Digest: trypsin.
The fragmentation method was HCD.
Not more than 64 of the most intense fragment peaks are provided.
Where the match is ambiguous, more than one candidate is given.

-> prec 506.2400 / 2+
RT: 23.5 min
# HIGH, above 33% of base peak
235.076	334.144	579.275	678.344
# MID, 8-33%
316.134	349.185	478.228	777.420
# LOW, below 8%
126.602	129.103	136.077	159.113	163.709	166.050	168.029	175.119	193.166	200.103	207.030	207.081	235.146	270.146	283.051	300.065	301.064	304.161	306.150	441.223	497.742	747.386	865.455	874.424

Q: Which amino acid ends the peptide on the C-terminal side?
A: Residue: arginine (R).

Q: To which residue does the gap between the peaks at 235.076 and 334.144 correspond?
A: Spacing 99.068 -> valine (V), residue mass 99.068.

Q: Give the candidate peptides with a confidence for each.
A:
#1 M[Oxidation]SVVTESSR [90%]

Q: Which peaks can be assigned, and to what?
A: y1 at 175.119; a2 at 207.081; b2 at 235.076; b3-CH4SO at 270.146; a3 at 306.150; b3-H2O at 316.134; b3 at 334.144; y3 at 349.185; y4 at 478.228; y5 at 579.275; y6 at 678.344; y7 at 777.420

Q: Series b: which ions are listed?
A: b2 and b3.

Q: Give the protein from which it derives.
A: Histone-lysine N-methyltransferase SETDB1 (SETDB1, Q15047), residues 1051 to 1059.